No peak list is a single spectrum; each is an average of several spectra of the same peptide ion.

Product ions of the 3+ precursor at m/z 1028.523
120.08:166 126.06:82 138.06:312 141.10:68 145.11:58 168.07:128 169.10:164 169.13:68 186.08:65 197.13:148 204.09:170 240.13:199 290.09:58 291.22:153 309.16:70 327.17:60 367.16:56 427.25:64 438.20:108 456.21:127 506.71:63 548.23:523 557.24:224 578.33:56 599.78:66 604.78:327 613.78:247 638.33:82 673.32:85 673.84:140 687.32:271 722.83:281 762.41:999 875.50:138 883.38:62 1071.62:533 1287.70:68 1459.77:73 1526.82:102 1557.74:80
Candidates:
1. (itraq4)-RGS(ph)GSVDETLFALPAASEPVIPSSAEK(itraq4) - about even, 60%
2. (itraq4)-RGSGS(ph)VDETLFALPAASEPVIPSSAEK(itraq4) - about even, 40%
These differ only in where the modification sits.
What each peak is (first sequence): 120.08 is F immonium | 141.10 is int. PA-CO | 145.11 is whole tag | 169.10 is int. PA | 169.13 is int. PV-CO | 197.13 is int. PV | 240.13 is int. PAA | 291.22 is y1 | 327.17 is int. PAAS | 427.25 is b3-H3PO4 | 456.21 is int. PAASE | 506.71 is b8²⁺ | 548.23 is b9-H2O²⁺ | 557.24 is b9²⁺ | 578.33 is y4 | 604.78 is b10-H2O²⁺ | 613.78 is b10²⁺ | 638.33 is b11-H3PO4²⁺ | 673.84 is b12-H3PO4²⁺ | 687.32 is b11²⁺ | 722.83 is b12²⁺ | 762.41 is y6 | 875.50 is y7 | 883.38 is b7 | 1071.62 is y9 | 1287.70 is y11 | 1459.77 is b13-H3PO4 | 1526.82 is y14 | 1557.74 is b13

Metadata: In terms of species, the sample is from Mus musculus. For these spectra the fragmentation method was HCD.